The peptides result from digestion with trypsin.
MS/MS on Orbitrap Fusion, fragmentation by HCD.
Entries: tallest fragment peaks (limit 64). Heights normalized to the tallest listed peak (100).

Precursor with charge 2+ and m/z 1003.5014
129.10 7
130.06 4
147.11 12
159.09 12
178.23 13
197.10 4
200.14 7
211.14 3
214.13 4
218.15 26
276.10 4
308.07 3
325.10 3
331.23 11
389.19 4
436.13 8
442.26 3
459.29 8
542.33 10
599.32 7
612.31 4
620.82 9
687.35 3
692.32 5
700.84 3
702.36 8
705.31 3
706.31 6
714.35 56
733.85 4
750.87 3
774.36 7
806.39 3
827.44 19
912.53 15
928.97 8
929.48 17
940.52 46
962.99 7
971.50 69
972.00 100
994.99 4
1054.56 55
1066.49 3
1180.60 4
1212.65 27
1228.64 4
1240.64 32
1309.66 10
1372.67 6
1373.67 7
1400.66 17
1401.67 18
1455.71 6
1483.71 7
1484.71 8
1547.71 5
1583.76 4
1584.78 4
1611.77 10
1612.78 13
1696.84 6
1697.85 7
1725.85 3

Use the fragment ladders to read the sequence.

The 2+ precursor ion, m/z 1003.5014, has neutral mass 2004.988 Da.

Starting from water plus a proton (19.018), the y series reads from the C-terminus:
y1 147.11: +128.09 = K
y2 218.15: +71.04 = A
y3 331.23: +113.08 = L/I
y4 459.29: +128.06 = Q
y 1066.49: +607.20 = an unassigned stretch
From the last y ion up to MH+: 939.51 = an unassigned stretch

b ladder as read from the N-terminus, with a proton (1.007) as the base:
b2 214.13: +213.12 = a gap that could be G + R, or N + V
b 599.32: +385.19 = an unassigned stretch
b 714.35: +115.03 = D
b 827.44: +113.09 = L/I
b 940.52: +113.08 = L/I
b 1054.56: +114.04 = N
b 1240.64: +186.08 = W
b 1400.66: +160.02 = C(+57.02)
b 1547.71: +147.05 = M(+15.99)

Putting the steps together: [gap 213.12][gap 385.19]DLLNWC[+57.0215]M[+15.9949]QLAK. This is not a full sequence. L is written for L/I.

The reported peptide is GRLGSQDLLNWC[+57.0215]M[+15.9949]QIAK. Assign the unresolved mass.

213.12: GR, 213.123 by calculation
385.19: LGSQ, 385.196 by calculation
Peptide mass: 2004.987 Da (calculated).

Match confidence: 99%
Matched peaks:
147.11: y1+
218.15: y2+
331.23: y3+
459.29: y4+
1066.49: y8+
214.13: b2+
599.32: b6+
714.35: b7+
827.44: b8+
940.52: b9+
1054.56: b10+
1240.64: b11+
620.82: b11++
1400.66: b12+
700.84: b12++
1547.71: b13+
774.36: b13++
129.10: y1-H2O+
200.14: y2-H2O+
442.26: y4-NH3+
542.33: y5-CH4SO+
702.36: y6-CH4SO+
197.10: b2-NH3+
612.31: b11-NH3++
692.32: b12-NH3++
1483.71: b13-CH4SO+
1611.77: b14-CH4SO+
912.53: a9+
1212.65: a11+
1372.67: a12+
971.50: p-CH4SO++
994.99: p-NH3++
276.10: int. M[+15.9949]Q
308.07: int. C[+57.0215]M[+15.9949]
389.19: int. M[+15.9949]QI
436.13: int. C[+57.0215]M[+15.9949]Q
159.09: imm W
972.00: p-CH4SO++ M+1
1373.67: a12+ M+1
1401.67: b12+ M+1
1484.71: b13-CH4SO+ M+1
1612.78: b14-CH4SO+ M+1